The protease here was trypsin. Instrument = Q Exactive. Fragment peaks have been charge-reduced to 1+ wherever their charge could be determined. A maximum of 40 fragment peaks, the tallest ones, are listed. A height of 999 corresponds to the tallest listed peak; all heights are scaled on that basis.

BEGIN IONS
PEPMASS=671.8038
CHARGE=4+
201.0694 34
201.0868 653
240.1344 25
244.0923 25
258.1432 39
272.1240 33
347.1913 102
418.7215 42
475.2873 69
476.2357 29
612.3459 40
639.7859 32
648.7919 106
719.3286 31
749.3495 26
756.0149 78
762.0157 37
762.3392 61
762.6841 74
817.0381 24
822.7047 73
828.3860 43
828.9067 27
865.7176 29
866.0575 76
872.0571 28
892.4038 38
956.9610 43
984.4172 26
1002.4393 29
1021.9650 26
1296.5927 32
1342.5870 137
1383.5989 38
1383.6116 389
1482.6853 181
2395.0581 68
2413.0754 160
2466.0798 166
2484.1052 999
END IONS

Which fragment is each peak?
347.19 -> y3 +AEK; 475.29 -> y4 +K; 612.35 -> y5 +H; 418.72 -> y7^2+ +SH; 476.24 -> y8^2+ +D; 648.79 -> y11^2+ +TED; 1383.61 -> y12 +S; 1482.69 -> y13 +V; 892.40 -> y16^2+ +ETA; 762.02 -> y20^3+; 2413.08 -> y21 +E; 2484.11 -> y22 +A; 201.09 -> b2 +AE; 272.12 -> b3 +A; 258.14 -> y2-H2O; 639.79 -> y11-H2O^2+; 2395.06 -> y21-H2O; 2466.08 -> y22-H2O; 244.09 -> int(EN)

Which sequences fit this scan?
AEAEENEKETAVSTEDDSHHKAEK
Assignment confidence: 99%

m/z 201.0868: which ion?
The ion b2 accounts for m/z 201.0868: the first 2 residues (AE), charge 1+.

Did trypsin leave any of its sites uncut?
2: after K8 and K21.

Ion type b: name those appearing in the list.
b2 and b3.

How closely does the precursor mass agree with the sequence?
The calculated m/z equals 671.8034; accordingly, the error equals +0.6 ppm.